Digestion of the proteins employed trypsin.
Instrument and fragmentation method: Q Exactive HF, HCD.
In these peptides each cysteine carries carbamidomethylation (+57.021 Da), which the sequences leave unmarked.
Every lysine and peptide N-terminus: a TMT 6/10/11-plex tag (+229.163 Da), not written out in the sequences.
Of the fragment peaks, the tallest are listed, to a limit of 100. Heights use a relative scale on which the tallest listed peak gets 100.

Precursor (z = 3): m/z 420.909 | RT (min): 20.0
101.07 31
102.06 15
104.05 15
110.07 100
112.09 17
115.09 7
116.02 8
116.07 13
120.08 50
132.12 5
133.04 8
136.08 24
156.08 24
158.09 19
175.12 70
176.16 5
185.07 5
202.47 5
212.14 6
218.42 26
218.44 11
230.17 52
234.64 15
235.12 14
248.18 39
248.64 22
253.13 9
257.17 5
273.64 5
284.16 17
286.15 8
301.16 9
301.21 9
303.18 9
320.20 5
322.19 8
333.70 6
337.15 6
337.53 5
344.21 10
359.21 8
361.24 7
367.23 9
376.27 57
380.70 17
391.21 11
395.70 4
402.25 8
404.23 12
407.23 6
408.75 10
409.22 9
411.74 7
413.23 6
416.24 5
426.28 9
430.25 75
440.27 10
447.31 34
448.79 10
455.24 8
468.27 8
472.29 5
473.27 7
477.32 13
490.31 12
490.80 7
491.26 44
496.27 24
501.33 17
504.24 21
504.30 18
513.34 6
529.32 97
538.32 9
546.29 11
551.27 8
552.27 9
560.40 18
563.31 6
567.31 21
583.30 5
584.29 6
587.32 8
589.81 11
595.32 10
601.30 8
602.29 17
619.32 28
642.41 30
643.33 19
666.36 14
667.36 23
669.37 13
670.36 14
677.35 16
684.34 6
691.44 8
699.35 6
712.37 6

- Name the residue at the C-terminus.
  Arginine, symbol R.

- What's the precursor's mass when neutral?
  1259.705 Da, found by subtracting 1.00728 from the m/z and multiplying the difference by 3.

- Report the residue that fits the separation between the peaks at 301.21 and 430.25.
  Gap 129.04: glutamate (E), residue mass 129.04.

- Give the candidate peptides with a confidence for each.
  * AEVLQSTQR | confident, 99%

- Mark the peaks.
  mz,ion
101.07,imm(Q)
102.06,imm(E)
112.09,imm(R-17)
158.09,y1-17
175.12,y1
230.17,intact tag
286.15,y2-17
301.16,y5-18(2+)
301.21,b1
303.18,y2
402.25,a2
404.23,y3
407.23,y7-18(2+)
416.24,y7(2+)
430.25,b2
491.26,y4
501.33,a3
529.32,b3
601.30,y5-18
602.29,y5-17
619.32,y5
642.41,b4

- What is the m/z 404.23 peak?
  The ion observed at m/z 404.23 is y3. It represents the last 3 residues (TQR), charge 1+.

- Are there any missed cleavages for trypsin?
  The peptide contains none.

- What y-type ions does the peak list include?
  y1, y2, y3, y4, y5 and y7.

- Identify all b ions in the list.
  b1, b2, b3 and b4.